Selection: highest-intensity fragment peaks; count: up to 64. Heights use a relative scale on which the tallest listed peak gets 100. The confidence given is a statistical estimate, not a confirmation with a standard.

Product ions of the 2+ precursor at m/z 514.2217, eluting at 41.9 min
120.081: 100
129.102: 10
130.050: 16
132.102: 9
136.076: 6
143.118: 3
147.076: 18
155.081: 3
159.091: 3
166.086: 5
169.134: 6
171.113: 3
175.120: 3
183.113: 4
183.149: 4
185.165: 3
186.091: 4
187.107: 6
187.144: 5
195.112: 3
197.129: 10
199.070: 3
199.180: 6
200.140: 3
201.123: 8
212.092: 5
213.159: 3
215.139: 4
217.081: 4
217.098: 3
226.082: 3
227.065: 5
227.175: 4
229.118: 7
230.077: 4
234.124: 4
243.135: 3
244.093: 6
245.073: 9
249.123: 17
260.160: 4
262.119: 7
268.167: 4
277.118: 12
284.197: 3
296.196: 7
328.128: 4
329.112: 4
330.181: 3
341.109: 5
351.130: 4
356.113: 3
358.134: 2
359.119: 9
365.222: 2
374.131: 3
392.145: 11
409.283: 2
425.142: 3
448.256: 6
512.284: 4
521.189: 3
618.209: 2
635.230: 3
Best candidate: FEDENFNL
Estimated probability: 60%
Neutral mass: 1026.429 Da
Peak identities:
132.102  y1
277.118  b2
392.145  b3
521.189  b4
635.230  b5
229.118  y2-NH3
374.131  b3-H2O
618.209  b5-NH3
249.123  a2
341.109  int. DEN-H2O
359.119  int. DEN
120.081  immonium F

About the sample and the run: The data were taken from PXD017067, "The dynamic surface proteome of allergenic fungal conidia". Conditions of this sample: organism: Alternaria alternata; material: resting conidia. Proteolysis was carried out with trypsin. Mass spectrometer: Q Exactive.